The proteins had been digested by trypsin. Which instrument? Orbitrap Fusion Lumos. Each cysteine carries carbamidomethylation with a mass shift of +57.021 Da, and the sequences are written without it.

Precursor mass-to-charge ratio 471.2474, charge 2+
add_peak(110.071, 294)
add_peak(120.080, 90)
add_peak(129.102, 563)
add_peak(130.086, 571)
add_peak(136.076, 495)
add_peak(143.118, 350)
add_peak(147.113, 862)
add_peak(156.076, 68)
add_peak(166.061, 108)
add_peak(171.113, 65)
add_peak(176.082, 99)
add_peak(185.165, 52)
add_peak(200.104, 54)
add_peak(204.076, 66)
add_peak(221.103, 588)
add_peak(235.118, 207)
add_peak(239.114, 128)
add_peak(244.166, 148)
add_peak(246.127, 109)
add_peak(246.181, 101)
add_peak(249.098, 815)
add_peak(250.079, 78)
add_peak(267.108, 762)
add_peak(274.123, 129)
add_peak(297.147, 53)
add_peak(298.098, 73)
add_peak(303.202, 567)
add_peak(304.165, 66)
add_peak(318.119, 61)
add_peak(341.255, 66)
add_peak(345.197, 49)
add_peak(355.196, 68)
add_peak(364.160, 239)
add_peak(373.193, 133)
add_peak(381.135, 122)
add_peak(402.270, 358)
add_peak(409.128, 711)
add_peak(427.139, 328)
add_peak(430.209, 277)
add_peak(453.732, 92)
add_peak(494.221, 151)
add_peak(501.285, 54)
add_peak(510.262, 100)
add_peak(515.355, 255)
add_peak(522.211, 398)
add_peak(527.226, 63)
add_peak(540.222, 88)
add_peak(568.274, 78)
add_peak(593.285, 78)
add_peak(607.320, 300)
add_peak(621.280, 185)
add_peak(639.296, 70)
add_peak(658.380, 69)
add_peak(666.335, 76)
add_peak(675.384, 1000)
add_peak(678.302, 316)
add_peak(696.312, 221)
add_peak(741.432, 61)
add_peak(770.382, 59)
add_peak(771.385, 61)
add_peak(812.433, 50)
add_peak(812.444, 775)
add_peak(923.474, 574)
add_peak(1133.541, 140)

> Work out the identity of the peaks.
[(147.113, "y1+"), (246.181, "y2+"), (303.202, "y3+"), (402.270, "y4+"), (515.355, "y5+"), (675.384, "y6+"), (812.444, "y7+"), (267.108, "b2+"), (427.139, "b3+"), (540.222, "b4+"), (639.296, "b5+"), (696.312, "b6+"), (129.102, "y1-H2O+"), (130.086, "y1-NH3+"), (249.098, "b2-H2O+"), (409.128, "b3-H2O+"), (522.211, "b4-H2O+"), (621.280, "b5-H2O+"), (678.302, "b6-H2O+"), (239.114, "a2+"), (246.127, "internal CL-CO"), (274.123, "internal CL"), (298.098, "internal HC"), (430.209, "internal CLVG"), (110.071, "Imm-H")]

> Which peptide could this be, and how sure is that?
EHCLVGVK
Estimated confidence: 0.99
Next best: none close

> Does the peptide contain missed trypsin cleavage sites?
Zero.

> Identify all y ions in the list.
y1, y2, y3, y4, y5, y6 and y7.

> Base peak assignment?
Ion: y6+. m/z: 675.384. Corresponds to the last 6 residues (CLVGVK), charge 1+.

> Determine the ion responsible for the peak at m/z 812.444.
m/z 812.444 is due to y7+, that is, the last 7 residues (HCLVGVK), charge 1+.